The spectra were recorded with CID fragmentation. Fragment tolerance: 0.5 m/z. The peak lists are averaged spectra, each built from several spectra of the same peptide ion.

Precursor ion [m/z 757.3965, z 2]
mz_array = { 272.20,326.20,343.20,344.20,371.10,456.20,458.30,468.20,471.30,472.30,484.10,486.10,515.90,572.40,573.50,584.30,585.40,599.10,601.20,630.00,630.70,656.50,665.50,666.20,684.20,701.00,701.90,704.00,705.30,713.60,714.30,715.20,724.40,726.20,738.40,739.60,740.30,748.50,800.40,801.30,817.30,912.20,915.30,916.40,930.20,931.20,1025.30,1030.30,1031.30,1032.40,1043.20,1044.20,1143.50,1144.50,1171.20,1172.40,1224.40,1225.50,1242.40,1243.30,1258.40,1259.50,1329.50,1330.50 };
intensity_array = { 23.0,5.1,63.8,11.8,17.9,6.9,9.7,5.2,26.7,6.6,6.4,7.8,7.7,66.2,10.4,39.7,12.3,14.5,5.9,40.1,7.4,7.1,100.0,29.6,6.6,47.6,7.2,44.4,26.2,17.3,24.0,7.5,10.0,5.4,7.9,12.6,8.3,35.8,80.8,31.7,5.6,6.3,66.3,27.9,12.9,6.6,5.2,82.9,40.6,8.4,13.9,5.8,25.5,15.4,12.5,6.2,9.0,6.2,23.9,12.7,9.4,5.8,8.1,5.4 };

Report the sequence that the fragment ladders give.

The precursor appears at m/z 757.3965 with charge 2+; its neutral mass is 1512.778 Da.

Reading from the C-terminal end, the y series starts at water plus a proton (19.018):
y2 272.20: +253.18 = a gap that fits P + R (order open)
y3 343.20: +71.00 = A
y4 471.30: +128.10 = K/Q
y5 584.30: +113.00 = L/I
y6 713.60: +129.30 = E
y7 800.40: +86.80 = S
y8 915.30: +114.90 = D
y9 1030.30: +115.00 = D
y10 1143.50: +113.20 = L/I
y11 1258.40: +114.90 = D
y12 1329.50: +71.10 = A
Remainder from the last y ion to MH+: 184.29 = a gap that fits A + L/I, or P + S (order open)

b series read N-terminus first; origin at a proton (1.007):
b(n) 371.10: +370.09 = a gap (residues unknown)
b(n) 484.10: +113.00 = L/I
b(n) 599.10: +115.00 = D
b(n) 714.30: +115.20 = D
b(n) 930.20: +215.90 = a gap that fits C + L/I, or D + T, or E + S (order open)
b(n) 1043.20: +113.00 = L/I
b(n) 1242.40: +199.20 = a gap that fits A + K/Q (order open)
Step from the last b ion to MH+ less water: 253.38 = a gap that fits P + R (order open)

These steps get as far as <184.29>ADLDDSEL(K/Q)A<253.18>, leaving the gaps open. L = Leu or Ile.

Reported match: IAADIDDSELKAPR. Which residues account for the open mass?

184.29: IA, 184.121 by calculation
253.18: PR, 253.154 by calculation
The peptide's calculated mass is 1512.778 Da.

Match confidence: 99%
What each peak is: 272.20 is y2+; 326.20 is y3-NH3+; 343.20 is y3+; 371.10 is b4+; 456.20 is a5+; 458.30 is y8++; 471.30 is y4+; 472.30 is y4+ iso1; 484.10 is b5+; 515.90 is y9++; 572.40 is y10++; 584.30 is y5+; 585.40 is y5+ iso1; 599.10 is b6+; 630.00 is y11++; 665.50 is y12++; 701.00 is y13++; 713.60 is y6+; 714.30 is b7+; 715.20 is b7+ iso1; 748.50 is p-H2O++; 800.40 is y7+; 912.20 is b9-H2O+; 915.30 is y8+; 916.40 is y8+ iso1; 930.20 is b9+; 931.20 is b9+ iso1; 1025.30 is b10-H2O+; 1030.30 is y9+; 1031.30 is y9+ iso1; 1043.20 is b10+; 1044.20 is b10+ iso1; 1143.50 is y10+; 1144.50 is y10+ iso1; 1224.40 is b12-H2O+; 1242.40 is b12+; 1243.30 is b12+ iso1; 1258.40 is y11+; 1259.50 is y11+ iso1; 1329.50 is y12+; 1330.50 is y12+ iso1